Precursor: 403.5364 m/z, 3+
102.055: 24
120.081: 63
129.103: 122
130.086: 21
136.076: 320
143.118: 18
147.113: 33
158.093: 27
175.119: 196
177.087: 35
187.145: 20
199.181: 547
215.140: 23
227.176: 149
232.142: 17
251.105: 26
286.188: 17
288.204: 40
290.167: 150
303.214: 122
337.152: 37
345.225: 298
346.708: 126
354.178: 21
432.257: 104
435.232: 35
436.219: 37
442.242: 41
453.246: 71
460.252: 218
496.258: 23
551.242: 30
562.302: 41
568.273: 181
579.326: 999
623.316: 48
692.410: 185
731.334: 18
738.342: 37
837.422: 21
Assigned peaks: 175.119 is y1, 288.204 is y2, 345.225 is y3, 460.252 is y4, 623.316 is y5, 738.342 is y6, 158.093 is y1-NH3, 442.242 is y4-H2O, 354.178 is b3-H2O, 453.246 is b4-H2O, 568.273 is b5-H2O, 731.334 is b6-H2O, 102.055 is a1, 136.076 is imm. Y
Candidate: ENKVDYDGLR
P(correct): 99%
Modified residues: none
Calculated mass: 1207.5833 Da
Precursor error: +3.3 ppm
Intensity explained: 34%
Cleavages seen: 6 of 9
Species: Methanococcus maripaludis
Precursor neutral mass: 1207.587 Da
Order not shown by the fragments: E1-V4

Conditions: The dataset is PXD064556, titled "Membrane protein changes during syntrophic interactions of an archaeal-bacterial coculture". The study's record names Nitratidesulfovibrio vulgaris str. Hildenborough and Methanococcus maripaludis S2. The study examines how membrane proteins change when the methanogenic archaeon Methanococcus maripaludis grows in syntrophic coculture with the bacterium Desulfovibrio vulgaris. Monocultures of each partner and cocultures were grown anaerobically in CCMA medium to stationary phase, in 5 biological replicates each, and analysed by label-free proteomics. Enzyme used for proteolysis: trypsin. The spectra come from Orbitrap Exploris 480, and fragmentation was by HCD.